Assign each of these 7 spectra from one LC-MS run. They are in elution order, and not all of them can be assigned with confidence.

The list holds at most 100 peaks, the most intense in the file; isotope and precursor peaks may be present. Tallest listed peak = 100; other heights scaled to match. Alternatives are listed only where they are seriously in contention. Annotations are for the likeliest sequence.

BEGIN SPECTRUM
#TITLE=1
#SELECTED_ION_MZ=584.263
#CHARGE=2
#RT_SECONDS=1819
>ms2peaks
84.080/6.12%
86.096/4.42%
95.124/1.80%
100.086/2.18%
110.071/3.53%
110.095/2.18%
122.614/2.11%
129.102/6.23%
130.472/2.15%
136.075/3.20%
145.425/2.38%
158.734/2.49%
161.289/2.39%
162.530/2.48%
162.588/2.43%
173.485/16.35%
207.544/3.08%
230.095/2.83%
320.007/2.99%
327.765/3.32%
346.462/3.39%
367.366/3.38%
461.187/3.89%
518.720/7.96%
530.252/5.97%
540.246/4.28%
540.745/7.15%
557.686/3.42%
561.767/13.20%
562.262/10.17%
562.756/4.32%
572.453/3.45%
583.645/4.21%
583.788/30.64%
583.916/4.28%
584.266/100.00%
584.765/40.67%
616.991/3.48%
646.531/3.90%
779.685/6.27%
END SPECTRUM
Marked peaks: none
Peptide matches: unidentified

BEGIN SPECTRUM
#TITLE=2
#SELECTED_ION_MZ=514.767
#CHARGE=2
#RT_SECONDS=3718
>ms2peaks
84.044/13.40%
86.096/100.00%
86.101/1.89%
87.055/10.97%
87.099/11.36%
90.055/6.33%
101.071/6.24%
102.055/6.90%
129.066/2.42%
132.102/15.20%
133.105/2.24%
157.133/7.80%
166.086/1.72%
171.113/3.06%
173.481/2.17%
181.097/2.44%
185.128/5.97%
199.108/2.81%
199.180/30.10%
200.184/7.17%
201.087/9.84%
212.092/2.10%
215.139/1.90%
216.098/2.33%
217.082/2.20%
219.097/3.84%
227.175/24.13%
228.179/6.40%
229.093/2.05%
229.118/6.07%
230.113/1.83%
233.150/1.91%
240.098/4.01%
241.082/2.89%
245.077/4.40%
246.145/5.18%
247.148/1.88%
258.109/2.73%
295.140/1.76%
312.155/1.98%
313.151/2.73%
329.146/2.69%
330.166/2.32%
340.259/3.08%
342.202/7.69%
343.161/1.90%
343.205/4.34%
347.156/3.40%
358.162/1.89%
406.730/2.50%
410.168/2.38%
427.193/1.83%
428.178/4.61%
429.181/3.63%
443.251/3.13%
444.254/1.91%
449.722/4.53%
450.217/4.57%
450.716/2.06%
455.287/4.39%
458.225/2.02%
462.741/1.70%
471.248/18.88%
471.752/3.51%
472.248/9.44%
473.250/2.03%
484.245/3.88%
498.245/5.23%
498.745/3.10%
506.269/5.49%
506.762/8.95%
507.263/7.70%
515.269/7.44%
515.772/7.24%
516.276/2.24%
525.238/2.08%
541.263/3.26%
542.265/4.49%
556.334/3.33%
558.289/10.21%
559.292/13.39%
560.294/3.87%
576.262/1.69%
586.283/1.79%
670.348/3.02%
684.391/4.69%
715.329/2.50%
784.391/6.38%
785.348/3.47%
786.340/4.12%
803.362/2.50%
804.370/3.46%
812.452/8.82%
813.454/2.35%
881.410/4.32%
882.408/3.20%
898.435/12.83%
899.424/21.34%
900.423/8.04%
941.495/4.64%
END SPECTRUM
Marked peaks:
y1 +L	132.10
y2 +N	246.15
y5 +PTN	558.29
b2 +IL	227.18
b3 +D	342.20
b4 +E	471.25
y2-NH3	229.12
y3-NH3	343.16
y5-NH3	541.26
a2	199.18
a4	443.25
int. PT-CO	171.11
int. PT-H2O	181.10
int. PT	199.11
int. TN	216.10
int. DE-CO	217.08
int. NN	229.09
int. DE	245.08
int. PTN-H2O	295.14
int. PTN	313.15
int. LDE	358.16
int. PTNN	427.19
immonium E-H2O	84.04
immonium L/I	86.10
immonium N	87.06
immonium E	102.06
immonium L/I+i	87.10
y1+i	133.11
a2+i	200.18
b2+i	228.18
y2+i	247.15
a4+i	444.25
b4+i	472.25
b4+2i	473.25
Peptide matches: {"ILDEPTNNL": 0.85}
PTMs: none; Residues whose order the peaks leave open: P5-N7

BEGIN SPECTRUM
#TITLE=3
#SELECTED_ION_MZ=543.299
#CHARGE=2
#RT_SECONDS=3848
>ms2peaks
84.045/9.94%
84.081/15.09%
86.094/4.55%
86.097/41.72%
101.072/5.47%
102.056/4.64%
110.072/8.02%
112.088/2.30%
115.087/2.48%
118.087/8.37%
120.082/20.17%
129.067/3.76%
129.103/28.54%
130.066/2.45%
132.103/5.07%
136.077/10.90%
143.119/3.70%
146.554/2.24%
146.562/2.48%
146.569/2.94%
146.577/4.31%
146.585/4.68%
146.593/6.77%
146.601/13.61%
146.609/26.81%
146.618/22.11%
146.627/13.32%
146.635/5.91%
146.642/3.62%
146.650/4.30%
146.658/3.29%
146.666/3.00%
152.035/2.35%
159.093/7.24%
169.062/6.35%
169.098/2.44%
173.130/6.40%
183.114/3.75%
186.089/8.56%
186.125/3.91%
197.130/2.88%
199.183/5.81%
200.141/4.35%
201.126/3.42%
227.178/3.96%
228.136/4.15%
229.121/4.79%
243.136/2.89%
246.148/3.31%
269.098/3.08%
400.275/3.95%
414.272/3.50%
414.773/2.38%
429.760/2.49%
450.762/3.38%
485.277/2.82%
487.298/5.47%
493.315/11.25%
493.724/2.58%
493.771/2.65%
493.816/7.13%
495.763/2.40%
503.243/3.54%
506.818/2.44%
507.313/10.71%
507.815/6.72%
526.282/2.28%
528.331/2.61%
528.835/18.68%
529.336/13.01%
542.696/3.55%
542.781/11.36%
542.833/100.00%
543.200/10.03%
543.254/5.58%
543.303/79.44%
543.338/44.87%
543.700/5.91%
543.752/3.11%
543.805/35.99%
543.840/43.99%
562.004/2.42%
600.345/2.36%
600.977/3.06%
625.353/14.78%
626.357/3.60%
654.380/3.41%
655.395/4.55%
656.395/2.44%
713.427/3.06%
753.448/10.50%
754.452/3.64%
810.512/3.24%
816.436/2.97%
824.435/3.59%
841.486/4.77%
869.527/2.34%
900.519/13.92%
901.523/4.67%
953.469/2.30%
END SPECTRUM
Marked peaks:
y1 +V	118.09
y5	625.35
y6 +K	753.45
y7 +F	900.52
y7²⁺	450.76
b2 +GQ	186.09
b2-NH3	169.06
precursor²⁺	543.30
immonium Q-NH3	84.05
immonium K-NH3	84.08
immonium Q	101.07
immonium R-NH3	112.09
immonium F	120.08
y5+i	626.36
y6+i	754.45
y7+i	901.52
Peptide matches: {"GQFKFRFGV": 0.75}

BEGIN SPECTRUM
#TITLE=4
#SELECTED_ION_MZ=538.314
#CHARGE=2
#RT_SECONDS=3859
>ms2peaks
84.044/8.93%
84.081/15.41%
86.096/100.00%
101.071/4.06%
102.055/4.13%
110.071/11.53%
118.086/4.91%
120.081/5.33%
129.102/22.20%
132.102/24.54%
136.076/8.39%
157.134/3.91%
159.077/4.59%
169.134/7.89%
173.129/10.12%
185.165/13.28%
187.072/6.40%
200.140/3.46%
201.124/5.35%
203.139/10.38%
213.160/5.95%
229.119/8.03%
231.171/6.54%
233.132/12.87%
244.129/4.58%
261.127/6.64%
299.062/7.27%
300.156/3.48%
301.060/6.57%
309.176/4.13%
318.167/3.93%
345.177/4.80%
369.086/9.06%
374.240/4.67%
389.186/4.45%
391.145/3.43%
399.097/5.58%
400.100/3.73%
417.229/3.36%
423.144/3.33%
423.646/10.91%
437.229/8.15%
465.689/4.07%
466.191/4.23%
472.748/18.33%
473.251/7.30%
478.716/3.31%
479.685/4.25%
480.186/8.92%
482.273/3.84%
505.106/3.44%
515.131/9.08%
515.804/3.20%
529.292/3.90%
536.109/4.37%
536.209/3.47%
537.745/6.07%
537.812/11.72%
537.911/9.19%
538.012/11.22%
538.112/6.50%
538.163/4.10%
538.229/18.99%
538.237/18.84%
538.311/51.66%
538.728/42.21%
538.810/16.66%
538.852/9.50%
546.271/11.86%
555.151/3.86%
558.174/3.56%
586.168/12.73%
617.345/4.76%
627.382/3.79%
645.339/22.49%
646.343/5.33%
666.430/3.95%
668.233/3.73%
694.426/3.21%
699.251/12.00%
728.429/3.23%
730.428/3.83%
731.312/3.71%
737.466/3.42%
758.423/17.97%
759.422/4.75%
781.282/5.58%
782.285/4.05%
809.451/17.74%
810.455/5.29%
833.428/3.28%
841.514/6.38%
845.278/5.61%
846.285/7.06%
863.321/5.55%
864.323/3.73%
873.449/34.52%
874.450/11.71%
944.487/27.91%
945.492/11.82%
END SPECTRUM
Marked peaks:
y1 +I	132.10
y3 +KN	374.24
b2 +M(ox)L	261.13
b3 +Q	389.19
y2-NH3	229.12
a2	233.13
precursor²⁺	538.31
immonium Q-NH3	84.04
immonium K-NH3	84.08
immonium L/I	86.10
immonium Q	101.07
precursor²⁺+i	538.81
Peptide matches: {"M(ox)LQSIIKNI": 0.99}
PTMs: oxidation on M1; Protein: ATP synthase F(0) complex subunit j, mitochondrial (ATP5MJ, P56378); Residues: 1-9; Residues whose order the peaks leave open: M1-L2, S4-I6, K7-N8

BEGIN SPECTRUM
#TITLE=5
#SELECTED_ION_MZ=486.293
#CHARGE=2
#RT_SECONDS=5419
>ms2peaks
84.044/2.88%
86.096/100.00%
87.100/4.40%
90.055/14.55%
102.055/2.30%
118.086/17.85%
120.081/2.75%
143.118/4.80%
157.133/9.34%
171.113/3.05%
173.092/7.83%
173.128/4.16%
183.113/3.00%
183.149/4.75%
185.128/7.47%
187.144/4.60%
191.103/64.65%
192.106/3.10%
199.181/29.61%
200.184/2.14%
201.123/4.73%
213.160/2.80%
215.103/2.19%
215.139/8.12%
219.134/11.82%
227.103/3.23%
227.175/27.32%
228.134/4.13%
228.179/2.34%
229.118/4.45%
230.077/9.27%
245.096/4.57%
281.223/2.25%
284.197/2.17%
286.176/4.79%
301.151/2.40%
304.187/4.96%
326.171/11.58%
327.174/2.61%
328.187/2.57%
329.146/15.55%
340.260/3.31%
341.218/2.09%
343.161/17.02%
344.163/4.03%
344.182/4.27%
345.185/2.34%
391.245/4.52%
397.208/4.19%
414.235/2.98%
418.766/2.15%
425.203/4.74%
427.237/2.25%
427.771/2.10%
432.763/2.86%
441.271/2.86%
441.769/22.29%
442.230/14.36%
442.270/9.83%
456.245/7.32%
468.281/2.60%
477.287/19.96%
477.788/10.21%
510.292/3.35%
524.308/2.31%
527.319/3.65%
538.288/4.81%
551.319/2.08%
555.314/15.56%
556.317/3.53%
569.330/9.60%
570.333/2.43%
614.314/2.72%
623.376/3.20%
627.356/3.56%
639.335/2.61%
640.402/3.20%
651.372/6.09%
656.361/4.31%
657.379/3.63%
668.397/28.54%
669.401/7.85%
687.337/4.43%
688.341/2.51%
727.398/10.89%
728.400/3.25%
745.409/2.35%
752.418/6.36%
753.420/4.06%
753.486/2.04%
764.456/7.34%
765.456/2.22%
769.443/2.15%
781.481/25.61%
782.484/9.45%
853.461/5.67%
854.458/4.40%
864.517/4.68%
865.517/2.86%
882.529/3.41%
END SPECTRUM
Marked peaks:
y1 +A	90.06
y2 +T	191.10
y3 +L	304.19
y7	745.41
b2 +IL	227.18
b3 +I	340.26
b5 +ND	569.33
b6 +V	668.40
b7 +L	781.48
b8 +T	882.53
y2-H2O	173.09
y3-H2O	286.18
y6-H2O	614.31
y7-H2O	727.40
b5-H2O	551.32
b6-NH3	651.37
b7-NH3	764.46
b8-H2O	864.52
a2	199.18
a6	640.40
a7	753.49
precursor-H2O²⁺	477.29
int. LT-CO	187.14
int. VL	213.16
int. DV	215.10
int. LT	215.14
int. IN	228.13
int. ND	230.08
int. DVL	328.19
int. NDV	329.15
int. LIN	341.22
int. IND	343.16
int. INDV	442.23
int. LIND	456.25
immonium L/I	86.10
immonium L/I+i	87.10
y2+i	192.11
a2+i	200.18
b2+i	228.18
int. IND+i	344.16
precursor-H2O²⁺+i	477.79
b5+i	570.33
b6+i	669.40
y7-H2O+i	728.40
b7-NH3+i	765.46
b7+i	782.48
b8-H2O+i	865.52
Peptide matches: {"ILINDVLTA": 0.98}
PTMs: none; Protein: Nucleotide sugar transporter SLC35D1 (SLC35D1, Q9NTN3); Residues: 191-199; Residues whose order the peaks leave open: N4-D5
Further peaks fit a co-eluting peptide: ALEPIDITV [z=2] - y1 118.09, b2 185.13, y2 219.13, b5 524.31, b6 639.34, y6 657.38, b7 752.42

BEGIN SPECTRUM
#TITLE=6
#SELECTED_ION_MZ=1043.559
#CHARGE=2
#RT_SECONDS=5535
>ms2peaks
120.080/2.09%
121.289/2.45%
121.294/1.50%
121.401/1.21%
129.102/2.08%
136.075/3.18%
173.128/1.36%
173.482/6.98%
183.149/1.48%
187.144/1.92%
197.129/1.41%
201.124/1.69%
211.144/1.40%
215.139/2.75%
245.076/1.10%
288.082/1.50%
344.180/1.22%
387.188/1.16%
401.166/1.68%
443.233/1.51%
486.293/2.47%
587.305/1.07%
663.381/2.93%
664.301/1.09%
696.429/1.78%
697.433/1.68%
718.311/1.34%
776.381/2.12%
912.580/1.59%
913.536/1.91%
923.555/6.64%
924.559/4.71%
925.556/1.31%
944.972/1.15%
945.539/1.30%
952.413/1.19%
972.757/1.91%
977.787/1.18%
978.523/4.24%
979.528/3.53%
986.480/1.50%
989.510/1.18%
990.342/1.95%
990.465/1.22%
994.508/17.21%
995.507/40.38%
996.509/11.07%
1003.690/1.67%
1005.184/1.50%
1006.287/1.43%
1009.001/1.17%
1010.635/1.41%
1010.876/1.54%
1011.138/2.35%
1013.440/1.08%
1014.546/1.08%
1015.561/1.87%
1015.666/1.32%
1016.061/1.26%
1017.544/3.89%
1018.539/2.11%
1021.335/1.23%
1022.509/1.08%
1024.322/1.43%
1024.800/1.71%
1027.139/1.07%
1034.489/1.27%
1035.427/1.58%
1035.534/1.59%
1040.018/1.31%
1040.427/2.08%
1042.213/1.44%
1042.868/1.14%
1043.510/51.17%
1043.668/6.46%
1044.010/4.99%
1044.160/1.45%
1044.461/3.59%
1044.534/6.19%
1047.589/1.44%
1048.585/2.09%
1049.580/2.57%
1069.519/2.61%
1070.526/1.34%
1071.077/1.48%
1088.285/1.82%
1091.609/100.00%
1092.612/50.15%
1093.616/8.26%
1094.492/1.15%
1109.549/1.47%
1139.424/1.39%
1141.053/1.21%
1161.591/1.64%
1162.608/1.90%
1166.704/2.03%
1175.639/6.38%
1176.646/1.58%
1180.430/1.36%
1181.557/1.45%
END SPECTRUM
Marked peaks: none
Peptide matches: unassigned

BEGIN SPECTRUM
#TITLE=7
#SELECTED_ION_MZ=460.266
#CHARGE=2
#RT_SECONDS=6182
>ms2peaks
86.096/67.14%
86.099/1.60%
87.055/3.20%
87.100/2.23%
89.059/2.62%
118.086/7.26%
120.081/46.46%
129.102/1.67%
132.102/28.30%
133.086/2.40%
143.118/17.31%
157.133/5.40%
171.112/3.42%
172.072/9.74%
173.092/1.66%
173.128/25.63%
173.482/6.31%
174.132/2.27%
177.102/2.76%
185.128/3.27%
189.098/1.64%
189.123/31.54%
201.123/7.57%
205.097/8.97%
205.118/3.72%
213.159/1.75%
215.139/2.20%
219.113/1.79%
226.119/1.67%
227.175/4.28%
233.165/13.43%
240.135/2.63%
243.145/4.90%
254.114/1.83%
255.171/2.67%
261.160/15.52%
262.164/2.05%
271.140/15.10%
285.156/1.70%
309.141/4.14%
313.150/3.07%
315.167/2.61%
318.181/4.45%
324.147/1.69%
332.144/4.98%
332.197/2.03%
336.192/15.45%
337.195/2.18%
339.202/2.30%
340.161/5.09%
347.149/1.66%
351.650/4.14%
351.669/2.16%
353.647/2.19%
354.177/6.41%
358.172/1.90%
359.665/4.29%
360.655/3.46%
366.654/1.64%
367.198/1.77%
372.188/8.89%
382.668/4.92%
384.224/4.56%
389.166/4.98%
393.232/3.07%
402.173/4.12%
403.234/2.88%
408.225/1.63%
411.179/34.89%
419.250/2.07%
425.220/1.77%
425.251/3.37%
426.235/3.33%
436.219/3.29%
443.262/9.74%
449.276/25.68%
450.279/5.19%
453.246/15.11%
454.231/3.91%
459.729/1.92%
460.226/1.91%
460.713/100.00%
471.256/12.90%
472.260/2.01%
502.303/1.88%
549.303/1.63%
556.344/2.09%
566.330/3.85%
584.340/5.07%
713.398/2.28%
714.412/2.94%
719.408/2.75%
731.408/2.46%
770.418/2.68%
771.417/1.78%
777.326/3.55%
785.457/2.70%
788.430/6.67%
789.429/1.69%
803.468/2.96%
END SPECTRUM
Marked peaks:
y1 +L	132.10
y2 +G	189.12
y3 +F	336.19
y4 +I	449.28
y7 +NGV	719.41
b2 +SI	201.12
b3 +N	315.17
b4 +G	372.19
b5 +V	471.26
b6 +I	584.34
b7 +F	731.41
b8 +G	788.43
y2-H2O	171.11
y3-H2O	318.18
b4-H2O	354.18
b5-H2O	453.25
b5-NH3	454.23
b6-H2O	566.33
b7-H2O	713.40
b8-H2O	770.42
a2	173.13
a5	443.26
a6	556.34
int. NG	172.07
int. FG-CO	177.10
int. FG	205.10
int. VI	213.16
int. IF-CO	233.17
int. IF	261.16
int. NGV	271.14
int. ING	285.16
int. INGV	384.22
immonium L/I	86.10
immonium N	87.06
immonium F	120.08
immonium L/I+i	87.10
a2+i	174.13
int. IF+i	262.16
y3+i	337.20
y4+i	450.28
b5+i	472.26
b8-H2O+i	771.42
b8+i	789.43
Peptide matches: {"SINGVIFGL": 0.98}
PTMs: none; Protein: DNA polymerase alpha subunit B (POLA2, Q14181); Residues: 463-471; Residues whose order the peaks leave open: S1-I2

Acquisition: Biological source: Homo sapiens. Conditions of this sample: run type: fraction series; strain: SK-N-MC expressing HLA-A*02:01; material: cells; health: Ewing sarcoma; treatment: interferon gamma; dose: 100 IU/mL; time: 24 h; extract: HLA class I peptides (bb7.2 immunoprecipitation); fraction: 6. Sample preparation did not include digestion with a protease. MS instrument: Orbitrap Fusion | fragmentation: HCD.